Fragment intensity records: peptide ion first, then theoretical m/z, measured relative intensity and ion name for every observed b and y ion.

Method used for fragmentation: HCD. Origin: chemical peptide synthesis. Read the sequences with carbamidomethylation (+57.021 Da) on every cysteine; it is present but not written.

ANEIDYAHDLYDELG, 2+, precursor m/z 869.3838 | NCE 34
[186.087,100] <b2>,
[189.123,51] <y2>,
[315.130,100] <b3>,
[428.214,6] <b4>,
[543.241,7] <b5>,
[706.304,7] <b6>,
[777.341,10] <b7>,
[914.400,13] <b8>,
[1029.427,56] <b9>,
[1142.511,38] <b10>,
[1305.575,16] <b11>,
[1310.554,6] <y11>,
[1420.602,38] <b12>,
[1549.644,28] <b13>

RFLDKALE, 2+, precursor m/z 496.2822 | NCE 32
[148.060,35] <y1>,
[261.145,59] <y2>,
[304.177,5] <b2>,
[330.695,4] <b5^2>,
[332.182,1] <y3>,
[366.214,75] <b6^2>,
[417.261,17] <b3>,
[422.756,68] <b7^2>,
[460.277,7] <y4>,
[532.288,84] <b4>,
[575.304,3] <y5>,
[660.383,75] <b5>,
[688.388,3] <y6>,
[731.420,100] <b6>,
[844.504,8] <b7>

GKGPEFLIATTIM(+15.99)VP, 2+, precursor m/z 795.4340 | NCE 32
[116.071,100] <y1>,
[186.124,18] <b2>,
[215.139,86] <y2>,
[362.174,32] <y3>,
[469.241,12] <b5>,
[558.308,26] <b11^2>,
[616.309,40] <b6>,
[688.368,13] <b13^2>,
[729.393,78] <b7>,
[842.477,62] <b8>,
[913.514,36] <b9>,
[1014.562,28] <b10>,
[1115.609,56] <b11>,
[1228.694,36] <b12>,
[1375.729,33] <b13>

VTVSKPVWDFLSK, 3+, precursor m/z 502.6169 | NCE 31
[147.113,5] <y1>,
[201.123,30] <b2>,
[234.145,15] <y2>,
[347.229,5] <y3>,
[494.297,14] <y4>,
[496.266,17] <y8^2>,
[560.313,16] <y9^2>,
[603.830,14] <y10^2>,
[609.324,9] <y5>,
[653.364,18] <y11^2>,
[703.888,34] <y12^2>,
[795.404,17] <y6>,
[894.472,6] <y7>,
[991.525,100] <y8>,
[1119.620,4] <y9>,
[1206.652,10] <y10>

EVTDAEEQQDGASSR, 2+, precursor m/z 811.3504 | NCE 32
[175.119,10] <y1>,
[229.118,28] <b2>,
[262.151,14] <y2>,
[330.166,6] <b3>,
[349.183,26] <y3>,
[420.220,18] <y4>,
[445.193,9] <b4>,
[477.242,95] <y5>,
[516.230,12] <b5>,
[592.269,100] <y6>,
[645.273,9] <b6>,
[697.295,2] <y13^2>,
[720.327,64] <y7>,
[774.315,6] <b7>,
[848.386,67] <y8>,
[902.374,2] <b8>,
[977.428,87] <y9>,
[1106.471,67] <y10>,
[1177.508,44] <y11>,
[1292.535,35] <y12>,
[1393.583,39] <y13>